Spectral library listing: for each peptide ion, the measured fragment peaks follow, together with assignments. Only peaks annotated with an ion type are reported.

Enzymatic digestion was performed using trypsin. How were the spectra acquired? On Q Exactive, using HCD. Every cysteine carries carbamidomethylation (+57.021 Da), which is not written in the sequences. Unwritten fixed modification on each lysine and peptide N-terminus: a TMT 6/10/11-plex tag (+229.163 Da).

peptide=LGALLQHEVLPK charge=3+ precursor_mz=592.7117
230.170 56 cleaved tag
239.114 2 internal-HE-CO
242.150 2 internal-LQ
249.098 12 internal-HE-H2O
267.109 15 internal-HE
315.259 7 a1
343.254 6 b1
376.276 36 y1
395.168 2 internal-QHE
400.276 13 b2
443.318 12 a3
471.313 52 b3
473.329 100 y2
481.804 2 b7²⁺
556.403 13 a4
584.397 65 b4
669.486 5 a5
685.480 2 y4
697.481 36 b5
717.433 2 y11²⁺
797.546 2 a6
814.523 2 y5
825.540 34 b6
Estimated probability: 90%
Alternatives: LGALLQHELVPK - 10%

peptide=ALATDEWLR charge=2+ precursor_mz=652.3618
158.092 8 y1-NH3
159.091 27 imm. W
175.118 25 y1
230.170 100 cleaved tag
271.176 3 y2-NH3
273.212 11 a1
301.206 18 b1
346.123 2 internal-TDE
386.295 2 a2
414.290 7 b2
457.257 2 y3-NH3
474.281 7 y3
485.327 10 b3
585.313 2 y4-H2O
586.373 3 b4
603.323 16 y4
701.402 23 b5
802.449 3 a6
830.443 14 b6
Estimated probability: 99%

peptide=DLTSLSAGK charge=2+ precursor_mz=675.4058
230.170 100 cleaved tag
344.213 2 y5-NH3²⁺
345.197 61 b1
376.275 24 y1
430.286 15 a2
458.281 21 b2
487.308 2 y3-NH3
504.334 11 y3
531.334 2 a3
559.328 22 b3
591.366 30 y4
618.366 6 a4
628.350 13 b4-H2O
646.360 30 b4
704.451 6 y5
731.451 7 a5
741.434 6 b5-H2O
759.445 10 b5
791.482 6 y6
846.476 2 b6
892.534 9 y7
974.535 2 b8
1005.613 6 y8
Estimated probability: 99%

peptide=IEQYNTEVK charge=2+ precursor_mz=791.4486
136.076 4 imm. Y
230.170 100 cleaved tag
315.259 24 a1
343.253 17 b1
376.275 36 y1
444.302 4 a2
472.297 23 b2
475.344 10 y2
572.361 3 a3
600.355 18 b3
604.388 3 y3
705.434 4 y4
735.423 10 a4
763.418 5 b4
819.481 7 y5
877.461 10 b5
Estimated probability: 99%